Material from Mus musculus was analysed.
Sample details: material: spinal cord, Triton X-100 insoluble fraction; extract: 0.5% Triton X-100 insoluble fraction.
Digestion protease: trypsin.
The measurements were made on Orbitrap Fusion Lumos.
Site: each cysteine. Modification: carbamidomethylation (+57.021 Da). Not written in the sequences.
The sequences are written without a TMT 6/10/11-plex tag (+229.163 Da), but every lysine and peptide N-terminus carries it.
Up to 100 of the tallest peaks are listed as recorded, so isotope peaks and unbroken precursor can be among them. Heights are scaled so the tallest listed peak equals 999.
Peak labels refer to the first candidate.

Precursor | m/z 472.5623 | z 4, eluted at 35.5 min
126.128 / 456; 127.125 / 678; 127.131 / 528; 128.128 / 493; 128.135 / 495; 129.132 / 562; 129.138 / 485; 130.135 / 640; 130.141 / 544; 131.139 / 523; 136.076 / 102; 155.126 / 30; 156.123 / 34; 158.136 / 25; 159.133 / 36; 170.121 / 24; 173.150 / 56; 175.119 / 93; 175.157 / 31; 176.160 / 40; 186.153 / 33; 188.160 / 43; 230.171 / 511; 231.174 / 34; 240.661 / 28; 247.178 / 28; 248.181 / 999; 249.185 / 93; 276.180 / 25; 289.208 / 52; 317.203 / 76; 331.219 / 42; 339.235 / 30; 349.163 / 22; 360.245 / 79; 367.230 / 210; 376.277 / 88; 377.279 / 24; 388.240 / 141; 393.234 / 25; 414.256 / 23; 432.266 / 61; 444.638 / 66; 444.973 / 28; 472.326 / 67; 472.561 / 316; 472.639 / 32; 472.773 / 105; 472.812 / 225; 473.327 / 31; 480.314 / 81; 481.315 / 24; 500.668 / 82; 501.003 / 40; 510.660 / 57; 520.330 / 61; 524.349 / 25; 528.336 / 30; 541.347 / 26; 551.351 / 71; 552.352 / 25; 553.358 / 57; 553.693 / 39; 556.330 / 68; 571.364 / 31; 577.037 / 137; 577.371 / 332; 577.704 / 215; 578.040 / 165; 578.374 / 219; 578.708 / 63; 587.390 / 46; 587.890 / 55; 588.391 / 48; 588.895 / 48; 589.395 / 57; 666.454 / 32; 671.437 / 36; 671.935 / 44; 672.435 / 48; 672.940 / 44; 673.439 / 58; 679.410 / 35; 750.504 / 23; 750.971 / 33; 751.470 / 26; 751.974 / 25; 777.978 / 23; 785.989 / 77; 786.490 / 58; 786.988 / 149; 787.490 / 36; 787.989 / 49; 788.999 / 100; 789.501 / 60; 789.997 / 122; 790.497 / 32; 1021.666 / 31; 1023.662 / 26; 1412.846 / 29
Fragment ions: 376.277 y1 +K, 520.330 y3 +GS, 666.454 y6^2 +PKK, 444.638 y6^3, 750.504 y8^2 +PA, 500.668 y8^3, 524.349 y9^3 +A, 317.203 b1 +S, 388.240 b2 +A, 556.330 b4 +PA, 289.208 a1, 360.245 a2, 528.336 a4, 472.561 parent^4, 230.171 cleaved tag, 126.128 reporter, 127.125 reporter, 127.131 reporter, 128.128 reporter, 128.135 reporter, 129.132 reporter, 129.138 reporter, 130.135 reporter, 130.141 reporter, 131.139 reporter, 231.174 cleaved tag+i, 377.279 y1+i, 444.973 y6^3+i, 472.812 parent^4+i, 501.003 y8^3+i
Top hit: SAPAPKKGSK (0.90)
Modifications: only the fixed ones | Molecular formula: C74[13C]16H155N17[15N]4O21 | Theoretical neutral mass: 1886.2125 Da | Precursor error: +4.0 ppm | Explained intensity: 58% | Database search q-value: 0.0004 | Precursor neutral mass: 1886.220 Da | Residues whose order the peaks leave open: P3-A4, P5-K7, G8-S9